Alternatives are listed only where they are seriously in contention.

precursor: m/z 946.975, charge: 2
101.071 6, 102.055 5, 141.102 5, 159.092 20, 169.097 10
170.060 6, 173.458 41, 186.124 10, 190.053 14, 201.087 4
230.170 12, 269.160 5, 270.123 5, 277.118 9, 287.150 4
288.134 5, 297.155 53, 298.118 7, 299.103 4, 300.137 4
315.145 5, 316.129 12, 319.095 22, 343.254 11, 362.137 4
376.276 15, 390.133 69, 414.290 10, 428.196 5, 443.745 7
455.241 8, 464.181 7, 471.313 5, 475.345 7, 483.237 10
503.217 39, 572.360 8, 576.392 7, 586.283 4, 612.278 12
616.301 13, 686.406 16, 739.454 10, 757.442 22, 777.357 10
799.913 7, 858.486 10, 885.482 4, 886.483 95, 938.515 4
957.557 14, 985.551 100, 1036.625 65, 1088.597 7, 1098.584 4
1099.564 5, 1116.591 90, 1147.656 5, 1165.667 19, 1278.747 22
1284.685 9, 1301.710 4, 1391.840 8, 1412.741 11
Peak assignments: 985.551 [b(8)], 886.483 [b(7)], 1116.591 [b(9)], 297.155 [internal PAQ], 757.442 [b(6)], 159.092 [immonium W], 686.406 [b(5)], 957.557 [a(8)], 230.170 [intact tag], 316.129 [internal WE], 612.278 [internal PAQWE], 1412.741 [b(12)], 343.254 [b(1)], 858.486 [a(7)], 777.357 [y(6)], 169.097 [internal PA], 414.290 [b(2)], 483.237 [internal PAQW], 277.118 [y(2)-H2O], 1284.685 [b(11)], 572.360 [b(4)], 1088.597 [a(9)], 298.118 [internal WE-H2O], 101.071 [immonium Q], 471.313 [b(3)], 141.102 [internal PA-CO], 288.134 [internal WE-CO], 315.145 [internal QW], 1099.564 [b(9)-NH3], 102.055 [immonium E], 428.196 [internal MPAQ], 300.137 [internal MPA], 287.150 [internal QW-CO], 1098.584 [b(9)-H2O], 201.087 [internal AE]
Best match: [TMT6plex]-IAGTNAEVMPAQWEF
Confidence: 99%
Competing matches: none found
Formula: C83[13C]4H130N19[15N]O25S; Calculated mass: 1891.9341 Da; Bond coverage: 11 of 14; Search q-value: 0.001; Protein match: Glutamine synthetase (GLUL, P15104); Organism: Homo sapiens; Observed mass: 1891.935 Da

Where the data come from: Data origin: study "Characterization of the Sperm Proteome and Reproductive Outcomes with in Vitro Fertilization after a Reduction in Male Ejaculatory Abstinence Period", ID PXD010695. Organism of origin: Homo sapiens. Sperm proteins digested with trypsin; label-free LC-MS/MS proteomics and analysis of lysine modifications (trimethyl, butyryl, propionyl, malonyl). Peptides were produced with trypsin as the protease. Recorded with HCD fragmentation (instrument: Orbitrap Fusion).